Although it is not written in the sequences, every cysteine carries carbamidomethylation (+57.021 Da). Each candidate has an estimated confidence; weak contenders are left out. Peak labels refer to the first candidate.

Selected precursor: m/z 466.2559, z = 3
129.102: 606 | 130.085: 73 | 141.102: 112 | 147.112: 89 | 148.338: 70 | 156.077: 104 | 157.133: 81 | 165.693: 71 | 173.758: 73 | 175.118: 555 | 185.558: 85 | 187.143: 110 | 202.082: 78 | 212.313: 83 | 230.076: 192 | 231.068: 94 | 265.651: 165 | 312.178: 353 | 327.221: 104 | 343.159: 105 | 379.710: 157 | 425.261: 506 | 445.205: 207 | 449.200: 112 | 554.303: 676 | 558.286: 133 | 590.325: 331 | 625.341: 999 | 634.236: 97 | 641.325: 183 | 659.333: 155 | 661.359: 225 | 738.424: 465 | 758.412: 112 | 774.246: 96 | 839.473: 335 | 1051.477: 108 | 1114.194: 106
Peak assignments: 625.34 [y5+], 554.30 [y4+], 175.12 [y1+], 425.26 [y3+], 738.42 [y6+], 312.18 [y2+], 839.47 [y7+], 445.21 [b4+], 230.08 [internal-ND], 641.33 [b6-H2O+], 659.33 [b6+], 558.29 [b5+], 343.16 [internal-NDI], 202.08 [internal-ND-CO]
Match: SKNDITLAEIHR
Chance of being right: 98%
Modifications: none | Error: -0.8 ppm | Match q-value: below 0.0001 | Neutral mass: 1395.746 Da

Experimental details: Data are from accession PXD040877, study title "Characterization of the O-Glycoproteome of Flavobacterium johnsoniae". The sample is from Flavobacterium johnsoniae UW101. Conditions of this sample: strain: UW101; extract: SDS-PAGE gel bands, trypsin digest. The digesting enzyme was trypsin. Instrument: Orbitrap Fusion Lumos.